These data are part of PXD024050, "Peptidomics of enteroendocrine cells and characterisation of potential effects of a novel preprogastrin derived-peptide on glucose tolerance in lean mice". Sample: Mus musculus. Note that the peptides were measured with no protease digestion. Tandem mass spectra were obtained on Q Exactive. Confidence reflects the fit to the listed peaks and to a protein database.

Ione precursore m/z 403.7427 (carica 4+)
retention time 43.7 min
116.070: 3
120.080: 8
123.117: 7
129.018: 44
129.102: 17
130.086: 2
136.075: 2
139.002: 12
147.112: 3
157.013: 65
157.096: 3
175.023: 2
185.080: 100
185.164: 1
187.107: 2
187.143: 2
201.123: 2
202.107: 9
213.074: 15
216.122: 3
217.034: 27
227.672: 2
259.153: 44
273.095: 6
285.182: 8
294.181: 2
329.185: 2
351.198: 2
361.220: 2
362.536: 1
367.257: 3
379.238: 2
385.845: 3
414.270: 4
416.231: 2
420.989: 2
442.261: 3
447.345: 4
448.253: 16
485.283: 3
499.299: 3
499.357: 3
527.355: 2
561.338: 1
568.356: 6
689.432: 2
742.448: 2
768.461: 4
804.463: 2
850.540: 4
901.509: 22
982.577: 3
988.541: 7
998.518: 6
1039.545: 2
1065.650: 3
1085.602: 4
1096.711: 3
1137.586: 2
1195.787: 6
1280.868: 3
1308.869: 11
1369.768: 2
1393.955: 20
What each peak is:
147.112  y1
294.181  y2
351.198  y3
448.253  y4
561.338  y5
689.432  y6
804.463  y7
901.509  y8
988.541  y9
1085.602  y10
362.536  y10^3
414.270  b4
527.355  b5
129.102  y1-H2O
130.086  y1-NH3
499.357  a5
120.080  immonium F
Best hit: LKATLPSPDKLPGFK
P(correct): 0.90
Formula: C76H126N18O20 | Calculated mass: 1610.9396 Da | Mass error: +1.3 ppm | Explained intensity: 18% | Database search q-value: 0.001 | Protein's organism: Mus musculus | Order not fixed by the main ion series: L1-T4